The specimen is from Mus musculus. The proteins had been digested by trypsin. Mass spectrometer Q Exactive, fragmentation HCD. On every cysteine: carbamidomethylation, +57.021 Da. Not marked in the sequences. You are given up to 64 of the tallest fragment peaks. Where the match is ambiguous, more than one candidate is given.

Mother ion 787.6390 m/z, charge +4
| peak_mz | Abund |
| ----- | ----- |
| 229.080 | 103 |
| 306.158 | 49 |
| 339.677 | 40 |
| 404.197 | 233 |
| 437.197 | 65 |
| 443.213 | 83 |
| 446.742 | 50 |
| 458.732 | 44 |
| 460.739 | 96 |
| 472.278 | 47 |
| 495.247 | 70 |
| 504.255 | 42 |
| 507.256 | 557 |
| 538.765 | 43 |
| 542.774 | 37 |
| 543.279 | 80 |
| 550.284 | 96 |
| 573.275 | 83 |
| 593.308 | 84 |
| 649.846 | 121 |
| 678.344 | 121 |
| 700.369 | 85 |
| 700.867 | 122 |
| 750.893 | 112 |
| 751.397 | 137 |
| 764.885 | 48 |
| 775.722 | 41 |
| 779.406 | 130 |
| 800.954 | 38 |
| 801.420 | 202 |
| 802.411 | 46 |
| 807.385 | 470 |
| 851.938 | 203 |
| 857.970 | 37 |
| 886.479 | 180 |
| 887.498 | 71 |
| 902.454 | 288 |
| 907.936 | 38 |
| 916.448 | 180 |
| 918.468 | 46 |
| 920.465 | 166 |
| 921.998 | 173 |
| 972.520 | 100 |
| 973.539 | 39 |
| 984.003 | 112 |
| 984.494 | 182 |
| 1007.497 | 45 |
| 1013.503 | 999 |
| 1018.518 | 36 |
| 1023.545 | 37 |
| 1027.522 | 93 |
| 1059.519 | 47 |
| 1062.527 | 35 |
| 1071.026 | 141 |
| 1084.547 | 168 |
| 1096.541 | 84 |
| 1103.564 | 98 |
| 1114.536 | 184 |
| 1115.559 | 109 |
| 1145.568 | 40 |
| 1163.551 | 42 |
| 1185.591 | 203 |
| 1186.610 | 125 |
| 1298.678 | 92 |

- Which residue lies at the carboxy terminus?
  Lysine (K).

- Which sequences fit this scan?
  1. PAHMLQEISSSYTTTTTITAPPSGNEREK	99%

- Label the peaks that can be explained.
    306.16 b3
  339.68 b6++
  404.20 b7++
  437.20 b4
  458.73 y8++
  460.74 b8++
  495.25 b9-H2O++
  504.26 b9++
  507.26 y9++
  538.77 b10-H2O++
  542.77 y10++
  543.28 y4-H2O
  550.28 b5
  593.31 y11++
  649.85 y12++
  678.34 b6
  700.37 y13++
  700.87 y13++ M+1
  750.89 y14++
  751.40 y14++ M+1
  801.42 y15++
  807.39 b7
  851.94 y16++
  902.45 y17++
  916.45 y8
  920.47 b8
  984.00 y18++
  1007.50 b9
  1013.50 y9
  1018.52 y19-H2O++
  1027.52 y19++
  1059.52 b20-NH3++
  1062.53 y20-NH3++
  1071.03 y20++
  1084.55 y10
  1114.54 y21++
  1163.55 b11-H2O
  1185.59 y11
  1298.68 y12

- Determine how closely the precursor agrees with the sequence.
  Theoretical m/z = 787.6370, thus error = +2.5 ppm.

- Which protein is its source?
  Acyl-CoA desaturase 1 (Scd1, P13516), residues 2 to 30.

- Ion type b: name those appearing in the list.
  b3, b4, b5, b6, b7, b8 and b9.

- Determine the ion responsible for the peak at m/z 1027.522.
  The peak at m/z 1027.522 is the ion y19++, which here means the last 19 residues (SYTTTTTITAPPSGNEREK), charge 2+.